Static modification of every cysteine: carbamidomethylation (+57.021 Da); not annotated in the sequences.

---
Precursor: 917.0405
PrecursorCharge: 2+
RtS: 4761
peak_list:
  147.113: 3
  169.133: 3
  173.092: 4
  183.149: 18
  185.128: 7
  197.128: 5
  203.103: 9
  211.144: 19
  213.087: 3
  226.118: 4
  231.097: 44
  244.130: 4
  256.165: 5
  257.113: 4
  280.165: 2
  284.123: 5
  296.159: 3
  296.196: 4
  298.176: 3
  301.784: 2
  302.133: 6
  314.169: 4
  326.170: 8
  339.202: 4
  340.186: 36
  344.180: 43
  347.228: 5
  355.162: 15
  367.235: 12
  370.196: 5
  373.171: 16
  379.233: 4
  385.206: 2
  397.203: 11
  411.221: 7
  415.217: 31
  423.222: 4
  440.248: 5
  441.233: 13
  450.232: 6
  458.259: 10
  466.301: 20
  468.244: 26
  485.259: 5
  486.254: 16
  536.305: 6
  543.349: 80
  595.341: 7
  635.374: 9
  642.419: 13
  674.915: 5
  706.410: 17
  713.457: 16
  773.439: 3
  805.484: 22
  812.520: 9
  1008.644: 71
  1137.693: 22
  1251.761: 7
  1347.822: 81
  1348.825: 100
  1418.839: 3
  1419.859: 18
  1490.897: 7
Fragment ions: 147.11 (y(1)), 347.23 (y(3)), 543.35 (y(5)), 642.42 (y(6)), 713.46 (y(7)), 812.52 (y(8)), 1008.64 (y(10)), 1137.69 (y(11)), 1347.82 (y(13)), 231.10 (b(2)), 344.18 (b(3)), 415.22 (b(4)), 486.25 (b(5)), 213.09 (b(2)-H2O), 326.17 (b(3)-H2O), 397.20 (b(4)-H2O), 468.24 (b(5)-H2O), 203.10 (a(2)), 458.26 (a(5)), 169.13 (int(PV-CO)), 183.15 (int(PI-CO)), 185.13 (int(LA)), 197.13 (int(PV)), 211.14 (int(PI)), 256.17 (int(LAA)), 280.17 (int(PVT-H2O)), 296.16 (int(ELA-H2O)), 296.20 (int(PVV)), 298.18 (int(PVT)), 314.17 (int(ELA)), 340.19 (int(PIE)), 367.24 (int(PVVA)), 385.21 (int(ELAA)), 411.22 (int(APIE)), 466.30 (int(PVVAV)), 536.31 (int(PIEPV)), 635.37 (int(PIEPVV)), 1348.83 (y(13) iso1)
Likeliest peptide: TELAAPIEPVVAVPVTVK, 99%
Elemental formula: C85H145N19O25
Bonds covered: 12 of 17
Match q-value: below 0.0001
Organism: Sordaria macrospora

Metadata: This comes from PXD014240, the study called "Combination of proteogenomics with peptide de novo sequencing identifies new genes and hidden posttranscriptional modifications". The sample originates from Sordaria macrospora. Sample details: strain: R19027 (wild type); genotype: wild type; genome: PRJNA391581; material: mycelium; time: 7 days; medium: BMM liquid medium; method: trypsin digestion, pH 8. Cleavage enzyme: trypsin.